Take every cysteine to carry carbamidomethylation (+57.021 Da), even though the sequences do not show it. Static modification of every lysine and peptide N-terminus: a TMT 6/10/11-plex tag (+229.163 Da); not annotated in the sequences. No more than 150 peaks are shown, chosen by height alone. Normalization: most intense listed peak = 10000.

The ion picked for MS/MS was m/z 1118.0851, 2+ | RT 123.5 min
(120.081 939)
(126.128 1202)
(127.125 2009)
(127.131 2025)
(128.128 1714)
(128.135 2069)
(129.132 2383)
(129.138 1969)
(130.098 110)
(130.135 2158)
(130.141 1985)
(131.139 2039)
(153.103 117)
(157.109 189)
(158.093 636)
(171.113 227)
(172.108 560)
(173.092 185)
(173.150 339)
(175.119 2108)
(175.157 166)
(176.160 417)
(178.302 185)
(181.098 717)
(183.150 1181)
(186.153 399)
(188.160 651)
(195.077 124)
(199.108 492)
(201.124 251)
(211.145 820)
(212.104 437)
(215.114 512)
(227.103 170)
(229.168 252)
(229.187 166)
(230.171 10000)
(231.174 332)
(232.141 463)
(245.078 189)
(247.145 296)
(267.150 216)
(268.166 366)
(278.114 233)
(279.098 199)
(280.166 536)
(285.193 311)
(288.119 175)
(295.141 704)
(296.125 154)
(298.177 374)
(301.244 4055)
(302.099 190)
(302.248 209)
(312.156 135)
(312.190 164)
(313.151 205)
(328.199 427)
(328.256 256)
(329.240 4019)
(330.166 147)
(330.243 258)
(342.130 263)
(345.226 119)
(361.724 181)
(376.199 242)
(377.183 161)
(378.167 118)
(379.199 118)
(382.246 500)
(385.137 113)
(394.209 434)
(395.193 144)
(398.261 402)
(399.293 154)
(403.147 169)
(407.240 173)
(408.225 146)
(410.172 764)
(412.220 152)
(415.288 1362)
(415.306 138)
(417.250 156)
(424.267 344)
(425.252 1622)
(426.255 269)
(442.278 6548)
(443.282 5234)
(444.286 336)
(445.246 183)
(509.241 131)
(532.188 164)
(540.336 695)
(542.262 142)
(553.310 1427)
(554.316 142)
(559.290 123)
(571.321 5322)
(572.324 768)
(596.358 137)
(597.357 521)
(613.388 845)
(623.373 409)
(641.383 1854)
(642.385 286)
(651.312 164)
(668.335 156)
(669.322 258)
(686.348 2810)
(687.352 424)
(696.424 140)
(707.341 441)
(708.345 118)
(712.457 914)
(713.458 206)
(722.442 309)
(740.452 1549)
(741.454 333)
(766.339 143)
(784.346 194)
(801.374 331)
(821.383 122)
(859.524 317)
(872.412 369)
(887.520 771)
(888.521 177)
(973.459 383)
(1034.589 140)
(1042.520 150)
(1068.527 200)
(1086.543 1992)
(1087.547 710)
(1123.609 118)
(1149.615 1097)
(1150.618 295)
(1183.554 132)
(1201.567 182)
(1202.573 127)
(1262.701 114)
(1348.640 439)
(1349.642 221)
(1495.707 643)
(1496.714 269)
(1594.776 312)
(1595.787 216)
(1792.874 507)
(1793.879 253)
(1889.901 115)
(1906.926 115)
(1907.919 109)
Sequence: VNPTVFFDITADDEPLGR [very strong, 99%]
Elemental formula: C98[13C]4H156N23[15N]O32; Theoretical neutral mass: 2234.1422 Da; Mass error: +6.0 ppm; Intensity explained: 86%; Cleavages seen: 17 of 17
Interpreted peaks:
120.081 → immonium F
126.128 → reporter ion
127.125 → reporter ion
127.131 → reporter ion
128.128 → reporter ion
128.135 → reporter ion
129.132 → reporter ion
129.138 → reporter ion
130.135 → reporter ion
130.141 → reporter ion
131.139 → reporter ion
157.109 → y1-H2O+
158.093 → y1-NH3+
171.113 → internal-LG
173.092 → internal-TA
175.119 → y1+
181.098 → internal-PT-H2O
183.150 → internal-PL-CO
199.108 → internal-PT
201.124 → internal-TV
211.145 → internal-PL
212.104 → internal-NP
215.114 → y2-NH3+
227.103 → internal-EP
230.171 → tag ion
231.174 → tag ion M+1
232.141 → y2+
245.078 → internal-DE
247.145 → internal-VF
268.166 → internal-PLG
280.166 → internal-PTV-H2O
288.119 → internal-TAD
295.141 → internal-NPT-H2O
298.177 → internal-PTV
301.244 → a1+
302.099 → internal-ADD
302.248 → a1+ M+1
312.156 → internal-DIT-H2O
313.151 → internal-NPT
328.199 → y3-NH3+
329.240 → b1+
330.166 → internal-DIT
330.243 → b1+ M+1
342.130 → internal-DEP
345.226 → y3+
403.147 → internal-TADD
410.172 → internal-FFD
412.220 → internal-NPTV
415.288 → a2+
424.267 → y4-H2O+
425.252 → y4-NH3+
426.255 → y4-NH3+ M+1
442.278 → y4+
445.246 → internal-PTVF
509.241 → internal-VFFD
540.336 → b3+
553.310 → y5-H2O+
554.316 → y5-H2O+ M+1
571.321 → y5+
572.324 → y5+ M+1
613.388 → a4+
623.373 → b4-H2O+
641.383 → b4+
642.385 → b4+ M+1
668.335 → y6-H2O+
669.322 → y6-NH3+
686.348 → y6+
687.352 → y6+ M+1
707.341 → internal-PTVFFD
708.345 → internal-PTVFFD M+1
712.457 → a5+
713.458 → a5+ M+1
722.442 → b5-H2O+
740.452 → b5+
741.454 → b5+ M+1
784.346 → y7-NH3+
801.374 → y7+
859.524 → a6+
872.412 → y8+
887.520 → b6+
888.521 → b6+ M+1
973.459 → y9+
1034.589 → b7+
1068.527 → y10-H2O+
1086.543 → y10+
1087.547 → y10+ M+1
1149.615 → b8+
1150.618 → b8+ M+1
1183.554 → y11-H2O+
1201.567 → y11+
1202.573 → y11+ M+1
1262.701 → b9+
1348.640 → y12+
1349.642 → y12+ M+1
1495.707 → y13+
1496.714 → y13+ M+1
1594.776 → y14+
1595.787 → y14+ M+1
1792.874 → y16+
1793.879 → y16+ M+1
1889.901 → y17-NH3+
1906.926 → y17+
1907.919 → y17+ M+1

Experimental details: The sample was prepared from Mus musculus. Sample details: material: spinal cord, Triton X-100 insoluble fraction; extract: 0.5% Triton X-100 insoluble fraction. Digestion was done with trypsin. Note that the instrument was Orbitrap Fusion Lumos.